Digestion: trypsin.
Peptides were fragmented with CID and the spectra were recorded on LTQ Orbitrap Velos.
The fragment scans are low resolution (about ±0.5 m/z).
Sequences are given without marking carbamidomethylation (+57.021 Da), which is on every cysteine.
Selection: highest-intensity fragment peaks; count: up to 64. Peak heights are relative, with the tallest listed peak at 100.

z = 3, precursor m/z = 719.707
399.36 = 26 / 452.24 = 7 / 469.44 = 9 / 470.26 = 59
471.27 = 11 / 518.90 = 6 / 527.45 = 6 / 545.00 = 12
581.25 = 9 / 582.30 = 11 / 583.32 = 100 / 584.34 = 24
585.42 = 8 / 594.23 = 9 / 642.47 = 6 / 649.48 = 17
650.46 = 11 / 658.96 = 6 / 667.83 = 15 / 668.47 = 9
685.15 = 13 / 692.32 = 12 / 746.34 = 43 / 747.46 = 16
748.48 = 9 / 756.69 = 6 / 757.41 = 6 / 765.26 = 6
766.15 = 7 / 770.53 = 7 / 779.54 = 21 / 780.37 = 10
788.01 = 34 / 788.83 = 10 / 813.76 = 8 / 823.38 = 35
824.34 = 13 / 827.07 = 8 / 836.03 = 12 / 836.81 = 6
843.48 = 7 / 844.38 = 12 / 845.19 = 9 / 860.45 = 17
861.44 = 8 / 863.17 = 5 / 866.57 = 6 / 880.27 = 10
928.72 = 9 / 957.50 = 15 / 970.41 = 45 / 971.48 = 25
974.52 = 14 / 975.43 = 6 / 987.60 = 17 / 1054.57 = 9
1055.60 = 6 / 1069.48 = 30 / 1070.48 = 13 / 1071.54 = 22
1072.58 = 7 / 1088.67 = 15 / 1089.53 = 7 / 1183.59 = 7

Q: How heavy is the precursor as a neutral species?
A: That works out to 2156.099 Da: (m/z − 1.00728) × 3.

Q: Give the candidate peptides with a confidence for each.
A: K(+8.01)EWEELFVNNNYLATIR(+10.01)
Confidence: 99%

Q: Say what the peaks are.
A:
399.36,y3 +TIR(+10.01)
470.26,y4 +A
583.32,y5 +L
746.34,y6 +Y
860.45,y7 +N
974.52,y8 +N
1088.67,y9 +N
545.00,y9(2+)
594.23,y10(2+) +V
667.83,y11(2+) +F
581.25,b4
823.38,b6 +EL
970.41,b7 +F
1069.48,b8 +V
1183.59,b9 +N
649.48,b10(2+) +N
788.01,b12(2+) +NY
843.48,y7-NH3
957.50,y8-NH3
1071.54,y9-NH3
658.96,y11-H2O(2+)
692.32,b5-H2O
844.38,b13(2+) or y14-H2O(2+)
471.27,y4 isotope
584.34,y5 isotope
747.46,y6 isotope
824.34,b6 isotope
861.44,y7 isotope
971.48,b7 isotope
975.43,y8 isotope
1070.48,b8 isotope
1072.58,y9-NH3 isotope
1089.53,y9 isotope

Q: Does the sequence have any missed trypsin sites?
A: Zero.

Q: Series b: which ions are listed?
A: b4, b6, b7, b8, b9, b10 and b12.

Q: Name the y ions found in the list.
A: y3, y4, y5, y6, y7, y8, y9, y10 and y11.

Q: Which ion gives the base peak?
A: For m/z 583.32, the assignment is y5: the last 5 residues (LATIR), charge 1+.